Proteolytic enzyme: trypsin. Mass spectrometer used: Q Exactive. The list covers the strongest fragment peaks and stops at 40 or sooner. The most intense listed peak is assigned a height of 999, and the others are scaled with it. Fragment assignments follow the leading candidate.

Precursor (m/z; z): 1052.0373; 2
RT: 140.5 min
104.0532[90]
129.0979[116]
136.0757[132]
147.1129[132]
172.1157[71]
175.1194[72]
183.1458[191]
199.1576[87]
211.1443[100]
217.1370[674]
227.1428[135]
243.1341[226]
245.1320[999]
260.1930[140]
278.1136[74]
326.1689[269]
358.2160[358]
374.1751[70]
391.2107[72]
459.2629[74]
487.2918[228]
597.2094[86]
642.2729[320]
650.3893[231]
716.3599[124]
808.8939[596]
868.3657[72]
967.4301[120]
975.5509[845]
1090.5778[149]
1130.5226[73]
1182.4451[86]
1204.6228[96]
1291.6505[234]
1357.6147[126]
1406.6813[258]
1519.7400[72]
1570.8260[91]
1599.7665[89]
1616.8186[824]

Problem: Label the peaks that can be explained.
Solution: y(1) (147.1129), y(5) (650.3893), y(8) (975.5509), y(9) (1090.5778), y(10) (1204.6228), y(11) (1291.6505), y(12) (1406.6813), y(14) (1616.8186), b(2) (245.1320), b(3) (358.2160), a(2) (217.1370), internal-PL (211.1443), internal-LE (243.1341), internal-YN (278.1136), internal-PLD (326.1689), internal-PLDSND (642.2729), internal-PEVYNI (716.3599), Imm-M (104.0532), Imm-Y (136.0757)

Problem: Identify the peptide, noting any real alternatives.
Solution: MLLEPLDSNDPEVYNIIK (secure, 99%)

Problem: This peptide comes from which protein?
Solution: Serine hydroxymethyltransferase (SHMT1, A0A8V0YWC0), residues 49 to 66.

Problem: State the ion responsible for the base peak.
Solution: Peak at m/z 245.1320, assigned b(2): the first 2 residues (ML), charge 1+.

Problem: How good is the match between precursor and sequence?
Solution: Theory gives m/z 1052.0376; the error is then -0.2 ppm.

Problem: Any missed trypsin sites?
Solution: No.